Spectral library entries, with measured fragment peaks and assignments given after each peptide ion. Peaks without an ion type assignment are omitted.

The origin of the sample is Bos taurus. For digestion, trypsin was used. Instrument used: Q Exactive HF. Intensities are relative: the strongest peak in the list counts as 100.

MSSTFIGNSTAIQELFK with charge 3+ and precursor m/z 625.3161
848.4870(100%) = y7
777.4496(79%) = y6
664.3643(50%) = y5
949.5349(50%) = y8
1189.6104(29%) = y11-H2O
647.3419(25%) = y5-NH3
1036.5638(23%) = y9
536.3031(20%) = y4
371.1907(14%) = IQE internal
442.2296(12%) = AIQE internal
407.2654(10%) = y3
1207.6370(10%) = y11
294.1806(9%) = y2
258.1082(9%) = QE internal
554.2277(8%) = b5
318.1448(7%) = STF-H2O internal
389.1477(6%) = b4-H2O
191.0844(5%) = a2
219.0795(4%) = b2
233.1646(3%) = FI-CO internal
724.3362(3%) = b7
120.0808(3%) = imm(F)
353.1790(3%) = IQE-H2O internal
104.0531(3%) = imm(M)
639.3215(3%) = a6
423.1880(3%) = SSTF internal
240.0968(3%) = QE-H2O internal
667.3174(3%) = b6
261.1580(2%) = FI internal
484.2784(2%) = IQEL internal
249.1231(2%) = TF internal
336.1559(2%) = STF internal
147.1128(2%) = y1
432.2230(2%) = FIGN internal
242.1503(2%) = IQ internal
407.1607(2%) = b4
389.2232(2%) = y6²⁺
306.1139(2%) = b3
Match probability: 98%